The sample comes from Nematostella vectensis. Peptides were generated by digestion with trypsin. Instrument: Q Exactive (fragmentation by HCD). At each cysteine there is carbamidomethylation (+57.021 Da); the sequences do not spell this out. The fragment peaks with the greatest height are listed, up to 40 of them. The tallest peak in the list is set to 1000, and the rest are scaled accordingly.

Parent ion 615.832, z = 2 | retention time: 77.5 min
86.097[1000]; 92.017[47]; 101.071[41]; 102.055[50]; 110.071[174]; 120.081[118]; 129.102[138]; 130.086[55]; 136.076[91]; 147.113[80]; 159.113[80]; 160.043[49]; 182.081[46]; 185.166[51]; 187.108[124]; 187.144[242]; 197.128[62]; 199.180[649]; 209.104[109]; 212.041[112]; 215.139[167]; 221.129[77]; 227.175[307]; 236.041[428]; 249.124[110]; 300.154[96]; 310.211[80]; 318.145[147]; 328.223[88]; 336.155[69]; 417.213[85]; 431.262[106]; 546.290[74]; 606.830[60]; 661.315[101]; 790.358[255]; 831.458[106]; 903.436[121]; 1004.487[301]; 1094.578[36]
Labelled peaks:
147.113  y(1) +K
431.262  y(4) +GNL
546.290  y(5) +D
661.315  y(6) +D
790.358  y(7) +E
903.436  y(8) +L
1004.487  y(9) +T
227.175  b(2) +LL
328.223  b(3) +T
129.102  y(1)-H2O
130.086  y(1)-NH3
310.211  b(3)-H2O
199.180  a(2)
606.830  parent-H2O^2
187.144  LT-CO internal
197.128  LT-H2O internal
215.139  LT internal
86.097  imm L/I
102.055  imm E
Peptide candidates:
1. LLTLEDDGNLK [firm, 99%]
Intensity explained: 64%
Bond coverage: 7 of 10
Observed mass: 1229.649 Da
Residues whose order the peaks leave open: G8-L10